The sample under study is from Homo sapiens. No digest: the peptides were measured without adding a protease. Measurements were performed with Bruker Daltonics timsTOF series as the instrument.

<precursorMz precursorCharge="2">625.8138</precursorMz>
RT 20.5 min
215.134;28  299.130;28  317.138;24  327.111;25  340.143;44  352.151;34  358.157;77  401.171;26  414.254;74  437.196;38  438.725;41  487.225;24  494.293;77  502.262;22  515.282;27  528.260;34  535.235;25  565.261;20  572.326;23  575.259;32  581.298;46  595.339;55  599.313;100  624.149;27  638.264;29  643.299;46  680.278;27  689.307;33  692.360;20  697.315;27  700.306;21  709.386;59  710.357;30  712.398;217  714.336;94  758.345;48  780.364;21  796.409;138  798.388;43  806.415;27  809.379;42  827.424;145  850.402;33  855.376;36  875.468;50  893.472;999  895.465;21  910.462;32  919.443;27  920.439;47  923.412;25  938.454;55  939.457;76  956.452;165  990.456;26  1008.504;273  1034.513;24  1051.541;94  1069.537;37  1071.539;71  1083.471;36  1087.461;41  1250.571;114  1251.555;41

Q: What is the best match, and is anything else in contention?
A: ELDPSNTKALY
Chance of being right: 99%

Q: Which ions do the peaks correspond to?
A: a2+ at 215.134 | internal-PSN at 299.130 | b3-H2O+ at 340.143 | b3+ at 358.157 | b4-H2O+ at 437.196 | y8-NH3++ at 438.725 | y4+ at 494.293 | y5+ at 595.339 | internal-PSNTKA at 599.313 | b6-H2O+ at 638.264 | y6-NH3+ at 692.360 | y6+ at 709.386 | y7+ at 796.409 | y8-H2O+ at 875.468 | y8+ at 893.472 | b9-H2O+ at 938.454 | b9-NH3+ at 939.457 | b9+ at 956.452 | y9-H2O+ at 990.456 | y9+ at 1008.504 | b10-H2O+ at 1051.541 | b10+ at 1069.537

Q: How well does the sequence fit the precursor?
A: -4.8 ppm, based on a calculated m/z of 625.8168.